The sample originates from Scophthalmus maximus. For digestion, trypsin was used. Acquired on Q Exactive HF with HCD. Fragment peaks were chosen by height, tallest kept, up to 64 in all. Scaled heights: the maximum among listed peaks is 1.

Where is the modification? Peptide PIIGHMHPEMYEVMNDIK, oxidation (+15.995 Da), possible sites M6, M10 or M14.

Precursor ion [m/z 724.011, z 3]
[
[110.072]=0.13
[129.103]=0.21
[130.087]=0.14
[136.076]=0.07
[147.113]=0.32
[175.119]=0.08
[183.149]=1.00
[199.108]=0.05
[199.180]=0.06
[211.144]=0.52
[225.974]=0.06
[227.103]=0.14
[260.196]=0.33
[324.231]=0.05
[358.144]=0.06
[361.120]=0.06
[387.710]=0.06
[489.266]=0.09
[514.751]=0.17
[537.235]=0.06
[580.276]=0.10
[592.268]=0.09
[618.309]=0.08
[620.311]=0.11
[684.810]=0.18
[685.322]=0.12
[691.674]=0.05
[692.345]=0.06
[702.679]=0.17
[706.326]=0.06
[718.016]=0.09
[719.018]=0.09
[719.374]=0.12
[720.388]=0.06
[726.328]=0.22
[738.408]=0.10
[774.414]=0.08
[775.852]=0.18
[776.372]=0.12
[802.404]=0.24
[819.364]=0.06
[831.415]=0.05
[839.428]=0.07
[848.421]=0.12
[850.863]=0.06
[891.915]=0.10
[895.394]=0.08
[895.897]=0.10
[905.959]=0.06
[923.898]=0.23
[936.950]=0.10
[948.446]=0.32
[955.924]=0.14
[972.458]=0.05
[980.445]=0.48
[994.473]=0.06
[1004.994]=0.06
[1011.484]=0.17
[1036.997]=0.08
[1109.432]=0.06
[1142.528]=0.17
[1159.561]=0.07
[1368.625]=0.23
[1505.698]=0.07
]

Supporting ion data: y11(2+) at 684.810, b7 at 802.404 and y11 at 1368.625. Fit: M6, not M10. A modification at M6 accounts for b12(2+) at 726.328, b7 at 802.404 and y11 at 1368.625, whereas one at M14 does not. The site turns out to be M6: PIIGHM(ox)HPEMYEVMNDIK.

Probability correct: 98%
Assigned peaks: 147.11 [y1]; 260.20 [y2]; 489.27 [y4]; 620.31 [y5]; 719.37 [y6]; 848.42 [y7]; 1011.48 [y8]; 1142.53 [y9]; 1368.63 [y11]; 684.81 [y11(2+)]; 1505.70 [y12]; 895.39 [y14(2+)]; 923.90 [y15(2+)]; 980.45 [y16(2+)]; 1037.00 [y17(2+)]; 211.14 [b2]; 324.23 [b3]; 802.40 [b7]; 514.75 [b9(2+)]; 1159.56 [b10]; 580.28 [b10(2+)]; 726.33 [b12(2+)]; 775.85 [b13(2+)]; 955.92 [b16(2+)]; 129.10 [y1-H2O]; 130.09 [y1-NH3]; 994.47 [y8-NH3]; 948.45 [y16-CH4SO(2+)]; 1004.99 [y17-CH4SO(2+)]; 738.41 [b7-CH4SO]; 183.15 [a2]; 774.41 [a7]; 702.68 [p-CH4SO(3+)]; 718.02 [p-H2O(3+)]; 199.11 [int PE-CO]; 227.10 [int PE]; 358.14 [int PEM]; 361.12 [int MND]; 110.07 [H immonium]; 136.08 [Y immonium]; 895.90 [y14(2+) M+1]